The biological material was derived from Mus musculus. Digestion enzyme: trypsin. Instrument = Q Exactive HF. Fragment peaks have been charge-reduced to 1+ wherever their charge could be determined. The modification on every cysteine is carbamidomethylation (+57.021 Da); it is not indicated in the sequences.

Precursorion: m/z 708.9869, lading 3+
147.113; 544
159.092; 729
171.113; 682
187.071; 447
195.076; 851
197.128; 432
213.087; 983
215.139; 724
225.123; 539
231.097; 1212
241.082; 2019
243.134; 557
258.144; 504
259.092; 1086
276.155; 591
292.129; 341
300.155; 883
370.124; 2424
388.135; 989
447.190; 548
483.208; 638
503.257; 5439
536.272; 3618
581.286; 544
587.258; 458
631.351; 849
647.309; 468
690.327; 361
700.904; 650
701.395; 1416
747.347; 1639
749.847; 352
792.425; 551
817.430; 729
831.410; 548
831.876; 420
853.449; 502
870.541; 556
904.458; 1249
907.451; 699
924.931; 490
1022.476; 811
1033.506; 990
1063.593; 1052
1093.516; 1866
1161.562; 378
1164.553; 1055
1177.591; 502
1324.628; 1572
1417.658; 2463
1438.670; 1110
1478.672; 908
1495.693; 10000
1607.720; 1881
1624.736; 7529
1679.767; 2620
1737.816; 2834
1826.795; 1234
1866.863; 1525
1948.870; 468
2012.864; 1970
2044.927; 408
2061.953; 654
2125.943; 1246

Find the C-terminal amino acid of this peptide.
Arginine, written R.

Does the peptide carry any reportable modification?
Nope.

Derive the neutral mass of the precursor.
Multiplying (m/z − 1.00728) by 3 gives a neutral mass of 2123.939 Da.

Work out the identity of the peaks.
- imm W, 159.092
- int EG, 187.071
- int EL-28, 215.139
- int EL-18, 225.123
- a2, 231.097
- b2-18, 241.082
- int EL, 243.134
- b2, 259.092
- int YQ, 292.129
- int LEG, 300.155
- b3-18, 370.124
- b3, 388.135
- b4-18, 483.208
- y5, 503.257
- y10^2+, 581.286
- y6, 631.351
- y7, 817.430
- y8, 904.458
- y16-18^2+, 924.931
- y9, 1033.506
- y10, 1161.562
- y11, 1324.628
- y12, 1438.670
- y13-17, 1478.672
- y13, 1495.693
- y14-17, 1607.720
- y14, 1624.736
- y15, 1737.816
- y16, 1866.863

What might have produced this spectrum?
EEELEGNYQESWKPSGSR
ID confidence: secure